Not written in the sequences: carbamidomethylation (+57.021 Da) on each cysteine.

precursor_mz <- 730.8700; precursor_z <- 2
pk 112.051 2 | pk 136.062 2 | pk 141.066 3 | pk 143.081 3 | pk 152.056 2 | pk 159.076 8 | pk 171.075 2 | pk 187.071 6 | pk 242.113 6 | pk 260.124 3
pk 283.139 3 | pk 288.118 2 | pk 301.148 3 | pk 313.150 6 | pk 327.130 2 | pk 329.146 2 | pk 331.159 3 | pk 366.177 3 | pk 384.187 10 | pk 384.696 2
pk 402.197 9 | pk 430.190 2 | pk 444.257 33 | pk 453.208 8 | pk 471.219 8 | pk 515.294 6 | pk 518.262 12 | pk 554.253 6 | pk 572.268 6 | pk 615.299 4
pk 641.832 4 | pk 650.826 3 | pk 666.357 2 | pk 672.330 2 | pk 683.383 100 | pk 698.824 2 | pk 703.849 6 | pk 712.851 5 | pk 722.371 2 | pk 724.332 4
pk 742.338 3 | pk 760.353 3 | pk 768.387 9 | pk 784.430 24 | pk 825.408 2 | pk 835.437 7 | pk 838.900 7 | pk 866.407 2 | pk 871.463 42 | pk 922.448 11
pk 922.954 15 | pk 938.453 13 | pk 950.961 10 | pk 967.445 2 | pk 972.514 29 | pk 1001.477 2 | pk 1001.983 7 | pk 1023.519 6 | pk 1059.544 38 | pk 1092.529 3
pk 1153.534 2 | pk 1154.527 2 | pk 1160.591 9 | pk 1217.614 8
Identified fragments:
- int TG-H2O, 141.07
- b2, 143.08
- int TG, 159.08
- int TGT-H2O, 242.11
- int TGT, 260.12
- b4-H2O, 283.14
- b4, 301.15
- int ATGT, 331.16
- b5-H2O, 384.19
- b5, 402.20
- y4, 444.26
- b6-H2O, 471.22
- y5, 515.29
- b7-H2O, 572.27
- y14-H2O 2+, 650.83
- y7-NH3, 666.36
- y7, 683.38
- b9-H2O, 760.35
- y8, 784.43
- y9, 871.46
- y10, 972.51
- y11, 1059.54
- y12, 1160.59
- y13, 1217.61
Call: AATGTSTSTPAAPTAR (99%)
Modified residues: none
Calculated monoisotopic mass: 1459.7267 Da
Precursor error: -0.8 ppm
Backbone bonds with an ion: 10 of 15
Protein's organism: Homo sapiens
Observed mass: 1459.725 Da

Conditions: The biological material was derived from Homo sapiens. These are HCD spectra.